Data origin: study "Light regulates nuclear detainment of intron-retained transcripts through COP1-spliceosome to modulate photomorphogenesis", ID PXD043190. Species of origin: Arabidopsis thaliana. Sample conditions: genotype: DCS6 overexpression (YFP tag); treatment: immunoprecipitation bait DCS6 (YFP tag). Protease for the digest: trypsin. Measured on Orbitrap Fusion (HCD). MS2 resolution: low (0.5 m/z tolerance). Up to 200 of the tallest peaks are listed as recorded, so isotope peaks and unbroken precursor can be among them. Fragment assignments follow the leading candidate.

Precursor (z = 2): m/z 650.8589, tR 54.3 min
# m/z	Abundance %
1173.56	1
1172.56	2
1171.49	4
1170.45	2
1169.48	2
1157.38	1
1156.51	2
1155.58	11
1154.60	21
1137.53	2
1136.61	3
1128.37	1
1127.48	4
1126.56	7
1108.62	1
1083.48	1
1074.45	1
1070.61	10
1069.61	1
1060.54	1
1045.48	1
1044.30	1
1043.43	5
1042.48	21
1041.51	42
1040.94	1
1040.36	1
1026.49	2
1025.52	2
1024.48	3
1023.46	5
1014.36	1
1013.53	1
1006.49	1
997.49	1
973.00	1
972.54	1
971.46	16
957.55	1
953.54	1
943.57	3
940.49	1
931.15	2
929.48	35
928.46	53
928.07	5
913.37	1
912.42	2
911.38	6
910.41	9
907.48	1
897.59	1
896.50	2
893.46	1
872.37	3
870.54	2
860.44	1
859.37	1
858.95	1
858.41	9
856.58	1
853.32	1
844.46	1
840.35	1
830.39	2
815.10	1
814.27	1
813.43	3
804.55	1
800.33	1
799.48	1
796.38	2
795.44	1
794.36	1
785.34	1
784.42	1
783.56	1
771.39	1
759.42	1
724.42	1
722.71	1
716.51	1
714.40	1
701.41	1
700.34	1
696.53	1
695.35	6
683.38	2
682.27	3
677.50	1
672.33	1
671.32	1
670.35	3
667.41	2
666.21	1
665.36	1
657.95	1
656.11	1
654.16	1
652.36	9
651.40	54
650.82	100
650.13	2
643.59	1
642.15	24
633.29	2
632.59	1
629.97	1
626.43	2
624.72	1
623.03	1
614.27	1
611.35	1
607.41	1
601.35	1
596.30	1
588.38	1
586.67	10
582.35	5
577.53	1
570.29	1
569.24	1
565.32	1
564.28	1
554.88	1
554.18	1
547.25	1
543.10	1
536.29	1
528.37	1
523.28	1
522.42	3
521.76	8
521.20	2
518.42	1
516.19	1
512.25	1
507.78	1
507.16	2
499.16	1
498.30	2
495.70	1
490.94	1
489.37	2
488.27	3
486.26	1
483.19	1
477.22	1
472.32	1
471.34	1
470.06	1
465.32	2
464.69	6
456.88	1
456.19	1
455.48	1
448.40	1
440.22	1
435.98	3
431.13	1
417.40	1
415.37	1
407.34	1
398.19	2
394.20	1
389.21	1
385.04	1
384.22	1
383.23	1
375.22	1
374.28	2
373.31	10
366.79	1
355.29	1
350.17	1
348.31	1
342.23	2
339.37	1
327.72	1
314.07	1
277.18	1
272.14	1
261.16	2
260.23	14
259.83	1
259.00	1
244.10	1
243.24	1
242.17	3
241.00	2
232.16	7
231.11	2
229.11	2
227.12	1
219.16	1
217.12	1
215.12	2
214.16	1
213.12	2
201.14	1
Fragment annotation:
231.11	a2
241.00	b2-H2O
242.17	y2-H2O
259.00	b2
260.23	y2
373.31	y3
374.28	y3 isotope
464.69	b8^2
488.27	y4
569.24	b5-H2O
586.67	y10^2
601.35	y5
642.15	precursor-H2O^2
682.27	b6-H2O
683.38	b6-H2O isotope
700.34	b6
714.40	y6
795.44	b7-H2O
796.38	b7-NH3
813.43	b7
814.27	b7 isotope
870.54	y7
910.41	b8-H2O
928.46	b8
929.48	b8 isotope
1023.46	b9-H2O
1041.51	b9
1042.48	b9 isotope
1136.61	b10-H2O
1137.53	b10-H2O isotope
1154.60	b10
1155.58	b10 isotope
Ranked matches:
  EEGDRLIDIIK, 99%
Bond coverage: 9 of 10
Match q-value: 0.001
Observed mass: 1299.703 Da